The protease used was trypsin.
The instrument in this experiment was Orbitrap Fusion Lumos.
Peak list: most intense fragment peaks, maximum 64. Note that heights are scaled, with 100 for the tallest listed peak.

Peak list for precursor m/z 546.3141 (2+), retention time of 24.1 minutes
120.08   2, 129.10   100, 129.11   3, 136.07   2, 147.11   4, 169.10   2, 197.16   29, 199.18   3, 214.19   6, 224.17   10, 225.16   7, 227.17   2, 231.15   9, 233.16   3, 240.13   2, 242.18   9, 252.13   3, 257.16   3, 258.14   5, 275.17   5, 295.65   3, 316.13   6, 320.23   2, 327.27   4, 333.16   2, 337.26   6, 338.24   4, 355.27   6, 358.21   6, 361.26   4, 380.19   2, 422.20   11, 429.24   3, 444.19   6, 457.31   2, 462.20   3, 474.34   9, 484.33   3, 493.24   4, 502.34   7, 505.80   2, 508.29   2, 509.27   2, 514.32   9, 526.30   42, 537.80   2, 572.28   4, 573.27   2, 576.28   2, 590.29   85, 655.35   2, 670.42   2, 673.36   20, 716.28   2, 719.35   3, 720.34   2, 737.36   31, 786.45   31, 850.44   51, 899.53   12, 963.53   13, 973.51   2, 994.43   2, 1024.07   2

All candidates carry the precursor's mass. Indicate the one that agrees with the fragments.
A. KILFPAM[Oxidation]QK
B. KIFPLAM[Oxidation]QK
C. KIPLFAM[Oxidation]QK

A - KILFPAM[Oxidation]QK. For the b and y ions, the match counts are 13 for A, 8 for B and 8 for C.

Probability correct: 99%
Fragment matches:
immonium F 120.08
y1-H2O 129.10
y1 147.11
internal PA 169.10
internal IL-CO 199.18
a2 214.19
b2-H2O 224.17
b2-NH3 225.16
internal IL 227.17
b2 242.18
y2-H2O 257.16
y2-NH3 258.14
y2 275.17
y5++ 295.65
internal PAM[Oxidation] 316.13
a3 327.27
b3-H2O 337.26
b3-NH3 338.24
b3 355.27
y3-CH4SO 358.21
y3 422.20
y4-CH4SO 429.24
internal PAM[Oxidation]Q 444.19
a4 474.34
b4-H2O 484.33
y4 493.24
b4 502.34
precursor-CH4SO++ 514.32
y5-CH4SO 526.30
precursor-NH3++ 537.80
y5-NH3 573.27
y5 590.29
b6 670.42
y6-CH4SO 673.36
y6-NH3 720.34
y6 737.36
y7-CH4SO 786.45
y7 850.44
y8-CH4SO 899.53
y8 963.53